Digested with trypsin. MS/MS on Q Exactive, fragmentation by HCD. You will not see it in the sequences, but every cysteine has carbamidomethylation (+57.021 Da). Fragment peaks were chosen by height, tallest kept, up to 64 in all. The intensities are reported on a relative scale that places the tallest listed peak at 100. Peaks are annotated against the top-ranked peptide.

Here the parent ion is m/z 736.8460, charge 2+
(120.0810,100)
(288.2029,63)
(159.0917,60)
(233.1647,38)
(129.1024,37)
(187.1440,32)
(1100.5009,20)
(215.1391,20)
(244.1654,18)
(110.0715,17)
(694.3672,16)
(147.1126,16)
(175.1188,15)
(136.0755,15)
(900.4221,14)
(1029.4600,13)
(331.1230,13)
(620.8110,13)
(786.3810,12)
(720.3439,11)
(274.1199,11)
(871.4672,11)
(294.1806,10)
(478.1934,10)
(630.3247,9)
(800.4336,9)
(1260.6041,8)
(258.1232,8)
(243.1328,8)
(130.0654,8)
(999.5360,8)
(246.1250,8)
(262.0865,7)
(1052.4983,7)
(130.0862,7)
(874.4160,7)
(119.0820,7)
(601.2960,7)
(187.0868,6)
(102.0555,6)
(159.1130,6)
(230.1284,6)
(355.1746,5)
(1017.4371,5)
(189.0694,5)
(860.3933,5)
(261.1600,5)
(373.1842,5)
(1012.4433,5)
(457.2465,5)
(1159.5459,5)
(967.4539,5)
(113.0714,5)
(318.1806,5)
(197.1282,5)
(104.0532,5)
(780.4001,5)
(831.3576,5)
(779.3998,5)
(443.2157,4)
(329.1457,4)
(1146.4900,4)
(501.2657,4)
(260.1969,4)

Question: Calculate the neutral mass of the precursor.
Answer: Applying (m/z − 1.00728) × 2 yields 1471.677 Da.

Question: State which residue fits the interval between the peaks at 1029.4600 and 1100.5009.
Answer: Here the gap is 71.0409, a match for alanine (A) with its residue mass of 71.0371.

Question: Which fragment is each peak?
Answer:
147.11,y1 +K
294.18,y2 +F
457.25,y3 +Y
601.30,y5 +GS
786.38,y7 +GQ
900.42,y8 +N
1029.46,y9 +E
1100.50,y10 +A
373.18,b3 +VSW
129.10,y1-H2O
130.09,y1-NH3
1012.44,y9-NH3
355.17,b3-H2O
159.11,a2
102.06,imm. E
120.08,imm. F
136.08,imm. Y
159.09,imm. W

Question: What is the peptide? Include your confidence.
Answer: VSWAENGQGSYFK
Confidence: very strong

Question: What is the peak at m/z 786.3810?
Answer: The peak at m/z 786.3810 is y7: the last 7 residues (GQGSYFK), charge 1+.

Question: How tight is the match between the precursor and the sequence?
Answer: +2.9 ppm, based on a calculated m/z of 736.8439.